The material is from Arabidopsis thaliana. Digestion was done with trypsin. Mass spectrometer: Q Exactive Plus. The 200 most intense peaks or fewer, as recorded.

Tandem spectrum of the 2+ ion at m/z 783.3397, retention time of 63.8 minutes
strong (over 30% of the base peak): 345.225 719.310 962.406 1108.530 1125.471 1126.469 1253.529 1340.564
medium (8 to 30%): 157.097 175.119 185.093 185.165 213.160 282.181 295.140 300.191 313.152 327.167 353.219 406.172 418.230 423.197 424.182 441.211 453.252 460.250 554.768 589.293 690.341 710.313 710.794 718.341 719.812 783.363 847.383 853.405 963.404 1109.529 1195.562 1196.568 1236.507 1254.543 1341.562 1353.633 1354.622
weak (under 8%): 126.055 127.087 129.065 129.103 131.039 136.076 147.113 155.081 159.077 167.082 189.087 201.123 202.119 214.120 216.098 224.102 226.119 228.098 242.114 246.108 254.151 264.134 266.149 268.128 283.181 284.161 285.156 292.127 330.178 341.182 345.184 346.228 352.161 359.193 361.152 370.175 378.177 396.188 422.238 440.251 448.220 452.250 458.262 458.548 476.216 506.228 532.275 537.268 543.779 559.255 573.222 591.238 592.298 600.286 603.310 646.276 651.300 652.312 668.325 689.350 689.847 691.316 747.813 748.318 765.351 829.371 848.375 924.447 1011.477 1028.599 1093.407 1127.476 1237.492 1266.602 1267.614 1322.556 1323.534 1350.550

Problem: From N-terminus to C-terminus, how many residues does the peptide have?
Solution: It contains 14 residues.

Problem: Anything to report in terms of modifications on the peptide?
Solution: No, nothing to report.

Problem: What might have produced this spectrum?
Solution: AGPSQYDEEEDGIR
Confidence: 0.99

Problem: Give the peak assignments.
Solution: y1 +R = 175.119, y3 +GI = 345.225, y4 +D = 460.250, y5 +E = 589.293, y6 +E = 718.341, y7 +E = 847.383, y8 +D = 962.406, y9 +Y = 1125.471, y10 +Q = 1253.529, y11 +S = 1340.564, y13²⁺ +GP = 747.813, b2 +AG = 129.065, b3 +P = 226.119, b4 +S = 313.152, b5 +Q = 441.211, b7 +YD = 719.310, y7-H2O = 829.371, y10-NH3 = 1236.507, y11-H2O = 1322.556, y11-NH3 = 1323.534, y12-H2O²⁺ = 710.313, y12-NH3²⁺ = 710.794, b4-H2O = 295.140, b5-H2O = 423.197, b5-NH3 = 424.182, a4 = 285.156, GP-CO internal = 127.087, GP internal = 155.081, PS-CO internal = 157.097, PS-H2O internal = 167.082, PS internal = 185.093, SQ internal = 216.098, GPS-H2O internal = 224.102, GPS internal = 242.114, QY-CO internal = 264.134, QY internal = 292.127, GPSQ internal = 370.175, PSQY internal = 476.216, PSQYD internal = 591.238, imm Y = 136.076, y3 M+1 = 346.228, y13²⁺ M+1 = 748.318, y8 M+1 = 963.404, y9 M+1 = 1126.469, y9 M+2 = 1127.476, y10 M+1 = 1254.543, y11 M+1 = 1341.562
Probable co-eluting peptide: VLSASPSAYSANPSSK [z=2] - y1 = 147.113, b2 = 213.160, b3 = 300.191, y4 = 418.230, b5 = 458.262, y5 = 532.275, y6 = 603.310, y7 = 690.341, y8 = 853.405, y9 = 924.447, y10 = 1011.477, y11 = 1108.530, y12 = 1195.562, y13 = 1266.602, y14 = 1353.633